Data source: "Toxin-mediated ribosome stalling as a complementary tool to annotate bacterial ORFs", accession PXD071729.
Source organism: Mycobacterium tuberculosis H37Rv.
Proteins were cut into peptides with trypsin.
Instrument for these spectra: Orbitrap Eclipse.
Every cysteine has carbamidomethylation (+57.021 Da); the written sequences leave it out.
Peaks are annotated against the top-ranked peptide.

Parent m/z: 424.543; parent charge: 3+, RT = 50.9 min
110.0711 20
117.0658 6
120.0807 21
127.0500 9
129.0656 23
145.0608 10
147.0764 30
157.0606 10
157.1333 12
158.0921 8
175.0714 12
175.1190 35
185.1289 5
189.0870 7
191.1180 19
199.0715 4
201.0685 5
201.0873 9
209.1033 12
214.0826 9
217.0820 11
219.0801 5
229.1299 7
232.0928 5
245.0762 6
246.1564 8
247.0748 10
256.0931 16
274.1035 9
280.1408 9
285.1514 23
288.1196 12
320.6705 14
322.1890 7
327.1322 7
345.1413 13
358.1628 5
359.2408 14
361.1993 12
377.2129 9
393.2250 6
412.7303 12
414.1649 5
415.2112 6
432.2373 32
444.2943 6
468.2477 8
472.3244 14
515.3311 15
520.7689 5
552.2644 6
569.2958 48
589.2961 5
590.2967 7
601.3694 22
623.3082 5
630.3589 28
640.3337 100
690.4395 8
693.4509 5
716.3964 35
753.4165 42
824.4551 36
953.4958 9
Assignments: 175.1190 [y1 +R], 361.1993 [y2 +W], 432.2373 [y3 +A], 569.2958 [y4 +H], 285.1514 [y4 2+], 640.3337 [y5 +A], 320.6705 [y5 2+], 753.4165 [y6 +I], 377.2129 [y6 2+], 824.4551 [y7 +A], 412.7303 [y7 2+], 953.4958 [y8 +E], 520.7689 [y9 2+ +S], 175.0714 [b2 +SS], 232.0928 [b3 +G], 158.0921 [y1-NH3], 415.2112 [y3-NH3], 552.2644 [y4-NH3], 623.3082 [y5-NH3], 468.2477 [y8-H2O 2+], 157.0606 [b2-H2O], 214.0826 [b3-H2O], 147.0764 [a2], 117.0658 [internal SG-CO], 127.0500 [internal SG-H2O], 145.0608 [internal SG], 157.1333 [internal AI-CO], 185.1289 [internal AI], 189.0870 [internal SE-CO], 199.0715 [internal SE-H2O], 201.0873 [internal EA], 209.1033 [internal AH], 217.0820 [internal SE], 256.0931 [internal GSE-H2O], 274.1035 [internal GSE], 280.1408 [internal AHA], 288.1196 [internal SEA], 322.1890 [internal IAH], 345.1413 [internal GSEA], 393.2250 [internal AIAH], 110.0711 [imm H]
Matches:
  SSGSEAIAHAWR, high, 99%
Modifications: none; Chemical formula: C54H82N18O18; Explained intensity: 70%; Cleavages seen: 10 of 11; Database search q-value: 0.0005; Source protein: 3-oxoacyl-[acyl-carrier-protein] synthase 1 (kasA, P9WQD9); Neutral mass: 1270.607 Da; Residues whose order the peaks leave open: none